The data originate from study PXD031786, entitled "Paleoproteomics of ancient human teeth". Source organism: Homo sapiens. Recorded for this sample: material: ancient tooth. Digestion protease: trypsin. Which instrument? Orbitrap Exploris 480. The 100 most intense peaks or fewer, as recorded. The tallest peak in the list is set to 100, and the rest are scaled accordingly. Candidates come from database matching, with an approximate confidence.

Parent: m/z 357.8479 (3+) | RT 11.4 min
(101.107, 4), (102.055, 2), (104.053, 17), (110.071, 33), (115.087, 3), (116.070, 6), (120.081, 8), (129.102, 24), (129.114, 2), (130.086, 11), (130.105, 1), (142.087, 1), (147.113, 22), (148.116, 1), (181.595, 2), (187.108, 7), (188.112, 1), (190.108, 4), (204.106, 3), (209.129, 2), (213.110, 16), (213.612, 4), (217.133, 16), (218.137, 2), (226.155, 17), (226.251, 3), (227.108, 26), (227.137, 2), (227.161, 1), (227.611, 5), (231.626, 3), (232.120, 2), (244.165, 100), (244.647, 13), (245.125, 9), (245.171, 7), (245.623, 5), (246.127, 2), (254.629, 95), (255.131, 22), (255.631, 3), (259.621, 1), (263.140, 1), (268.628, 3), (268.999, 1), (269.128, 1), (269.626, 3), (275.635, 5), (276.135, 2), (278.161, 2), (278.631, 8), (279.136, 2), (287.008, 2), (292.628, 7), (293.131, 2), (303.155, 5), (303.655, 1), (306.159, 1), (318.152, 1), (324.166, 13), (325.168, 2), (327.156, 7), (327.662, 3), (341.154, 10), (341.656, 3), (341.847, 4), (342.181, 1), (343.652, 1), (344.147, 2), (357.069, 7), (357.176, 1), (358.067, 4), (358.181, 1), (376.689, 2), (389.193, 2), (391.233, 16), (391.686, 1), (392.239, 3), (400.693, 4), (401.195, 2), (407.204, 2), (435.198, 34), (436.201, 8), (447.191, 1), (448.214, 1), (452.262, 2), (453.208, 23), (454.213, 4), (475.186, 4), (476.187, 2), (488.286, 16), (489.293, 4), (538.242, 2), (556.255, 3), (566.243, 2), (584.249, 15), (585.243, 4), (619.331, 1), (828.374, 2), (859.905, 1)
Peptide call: HK[Carboxymethyl]EMPFPK (0.75)
Observed mass: 1070.522 Da
Marked peaks: 101.107 = K immonium, 102.055 = E immonium, 104.053 = M immonium, 110.071 = H immonium, 120.081 = F immonium, 129.102 = y1-H2O, 130.086 = y1-NH3, 130.105 = y1-H2O 13C, 147.113 = y1, 148.116 = y1 13C, 226.155 = y2-H2O, 227.108 = b3^2+, 227.137 = y2-NH3, 227.611 = b3^2+ 13C, 244.165 = y2, 244.647 = y4^2+, 245.171 = y2 13C, 292.628 = b4^2+, 293.131 = b4^2+ 13C, 306.159 = b2-H2O, 324.166 = b2, 325.168 = b2 13C, 341.154 = b5^2+, 341.656 = b5^2+ 13C, 342.181 = internal-PFP, 391.233 = y3, 392.239 = y3 13C, 435.198 = b3-H2O, 436.201 = b3-H2O 13C, 447.191 = internal-K[Carboxymethyl]EM, 453.208 = b3, 454.213 = b3 13C, 488.286 = y4, 489.293 = y4 13C, 556.255 = a4, 566.243 = b4-H2O, 584.249 = b4, 619.331 = y5, 828.374 = b6